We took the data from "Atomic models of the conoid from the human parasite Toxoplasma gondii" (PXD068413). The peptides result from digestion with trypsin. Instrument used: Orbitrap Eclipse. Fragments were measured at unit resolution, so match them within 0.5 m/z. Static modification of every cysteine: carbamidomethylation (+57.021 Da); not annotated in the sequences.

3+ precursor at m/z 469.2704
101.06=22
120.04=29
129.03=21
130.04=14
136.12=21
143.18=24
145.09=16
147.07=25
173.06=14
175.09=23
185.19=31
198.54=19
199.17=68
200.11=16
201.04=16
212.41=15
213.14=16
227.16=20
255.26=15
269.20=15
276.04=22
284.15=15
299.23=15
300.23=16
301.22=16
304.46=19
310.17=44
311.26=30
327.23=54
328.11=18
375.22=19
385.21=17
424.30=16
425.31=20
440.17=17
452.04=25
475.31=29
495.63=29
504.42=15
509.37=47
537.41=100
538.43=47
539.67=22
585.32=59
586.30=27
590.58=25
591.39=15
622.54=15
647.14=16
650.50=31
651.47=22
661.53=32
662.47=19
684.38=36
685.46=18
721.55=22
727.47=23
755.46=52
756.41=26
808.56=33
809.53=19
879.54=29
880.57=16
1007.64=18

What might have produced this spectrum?
1. LLTAQAFWTAKR [firm, 99%]

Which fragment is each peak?
199.17 (a2), 509.37 (b5-H2O), 808.56 (y6), 661.53 (y5), 475.31 (y4), 879.54 (y7), 120.04 (imm. F), 590.58 (y10++), 175.09 (y1), 227.16 (b2), 809.53 (y6 13C), 1007.64 (y8), 647.14 (y11++), 880.57 (y7 13C), 504.42 (y8++)

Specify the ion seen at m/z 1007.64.
m/z 1007.64 is y8: the last 8 residues (QAFWTAKR), charge 1+.

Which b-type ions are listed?
b2.